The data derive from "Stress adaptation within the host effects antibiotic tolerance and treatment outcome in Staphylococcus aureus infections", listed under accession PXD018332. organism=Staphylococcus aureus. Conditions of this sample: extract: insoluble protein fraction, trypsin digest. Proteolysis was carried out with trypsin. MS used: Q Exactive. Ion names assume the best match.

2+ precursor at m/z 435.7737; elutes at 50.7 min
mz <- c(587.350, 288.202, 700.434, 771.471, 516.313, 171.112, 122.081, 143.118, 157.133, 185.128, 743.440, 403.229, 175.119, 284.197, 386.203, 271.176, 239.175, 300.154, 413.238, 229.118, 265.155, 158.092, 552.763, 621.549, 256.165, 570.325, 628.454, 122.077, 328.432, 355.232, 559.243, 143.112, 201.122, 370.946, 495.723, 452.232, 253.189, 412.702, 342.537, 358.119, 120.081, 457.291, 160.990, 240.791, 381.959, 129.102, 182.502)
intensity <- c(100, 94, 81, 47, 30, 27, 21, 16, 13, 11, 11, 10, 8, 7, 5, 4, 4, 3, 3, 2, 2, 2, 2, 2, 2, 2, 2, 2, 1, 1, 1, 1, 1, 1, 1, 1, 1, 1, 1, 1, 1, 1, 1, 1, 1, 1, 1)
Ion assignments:
* 587.350 = y5
* 288.202 = y2
* 700.434 = y6
* 771.471 = y7
* 516.313 = y4
* 171.112 = b2
* 143.118 = a2
* 157.133 = int. AI-28
* 185.128 = int. AI
* 403.229 = y3
* 175.119 = y1
* 284.197 = b3
* 386.203 = y3-17
* 271.176 = y2-17
* 300.154 = int. AID
* 413.238 = int. IAID
* 229.118 = int. ID
* 158.092 = y1-17
* 256.165 = int. AIA
* 570.325 = y5-17
* 355.232 = b4
* 201.122 = int. ID-28
ID: VAIAIDLR (prob. 0.99)
Modified residues: none | Formula: C39H71N11O11 | Theoretical neutral mass: 869.5335 Da | Intensity explained: 88% | Cleavages seen: 7 of 7 | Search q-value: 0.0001 | Stretches of unproven order: none